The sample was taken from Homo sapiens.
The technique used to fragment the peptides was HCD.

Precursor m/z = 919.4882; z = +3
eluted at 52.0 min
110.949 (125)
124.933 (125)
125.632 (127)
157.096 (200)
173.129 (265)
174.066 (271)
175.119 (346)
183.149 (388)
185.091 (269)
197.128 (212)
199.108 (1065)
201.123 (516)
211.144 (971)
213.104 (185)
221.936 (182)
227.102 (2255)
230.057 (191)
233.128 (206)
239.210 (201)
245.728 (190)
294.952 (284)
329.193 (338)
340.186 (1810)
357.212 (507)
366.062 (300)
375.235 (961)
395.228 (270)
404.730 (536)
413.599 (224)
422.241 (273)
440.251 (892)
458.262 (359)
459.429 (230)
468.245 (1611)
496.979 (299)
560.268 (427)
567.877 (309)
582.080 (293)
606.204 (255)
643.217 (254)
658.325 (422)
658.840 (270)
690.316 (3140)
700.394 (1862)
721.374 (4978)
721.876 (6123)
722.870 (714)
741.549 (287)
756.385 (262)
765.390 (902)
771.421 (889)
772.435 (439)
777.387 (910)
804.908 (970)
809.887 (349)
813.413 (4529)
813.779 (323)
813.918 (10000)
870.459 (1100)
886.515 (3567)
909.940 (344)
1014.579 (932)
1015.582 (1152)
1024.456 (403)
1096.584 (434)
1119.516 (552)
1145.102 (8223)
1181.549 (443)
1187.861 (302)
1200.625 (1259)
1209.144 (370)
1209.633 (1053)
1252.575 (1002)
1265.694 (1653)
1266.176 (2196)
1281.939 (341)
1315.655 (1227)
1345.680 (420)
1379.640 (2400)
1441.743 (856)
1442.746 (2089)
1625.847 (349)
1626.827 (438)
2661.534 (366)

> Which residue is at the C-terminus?
Arginine, symbol R.

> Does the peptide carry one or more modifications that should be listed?
No, none to report.

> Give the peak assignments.
157.096 -> int(PS-CO), 175.119 -> y(1), 183.149 -> int(PL-CO), 185.091 -> int(PS), 197.128 -> int(PV), 199.108 -> a(2), 211.144 -> int(PL), 227.102 -> b(2), 329.193 -> y(3), 340.186 -> b(3), 395.228 -> y(7)^2+, 440.251 -> a(4), 468.245 -> b(4), 721.374 -> y(15)^2+, 721.876 -> y(15)^2+ 13C, 756.385 -> y(16)-NH3^2+, 765.390 -> b(7), 772.435 -> y(7)-NH3, 804.908 -> y(17)-NH3^2+, 813.413 -> y(17)^2+, 886.515 -> y(8), 1014.579 -> y(10), 1015.582 -> y(10) 13C, 1096.584 -> y(22)^2+, 1145.102 -> y(23)^2+, 1200.625 -> y(12), 1209.144 -> y(24)^2+, 1265.694 -> y(25)^2+, 1441.743 -> y(15), 1625.847 -> y(17)

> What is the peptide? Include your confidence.
* PELQPAERPLPSPGSGEGAPVFLTGPR, fairly confident, 90%

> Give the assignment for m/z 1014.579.
That's y(10) at m/z 1014.579, in other words the last 10 residues (GAPVFLTGPR), charge 1+.

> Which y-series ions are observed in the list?
y1, y3, y7, y8, y10, y12, y15, y17, y22, y23, y24 and y25.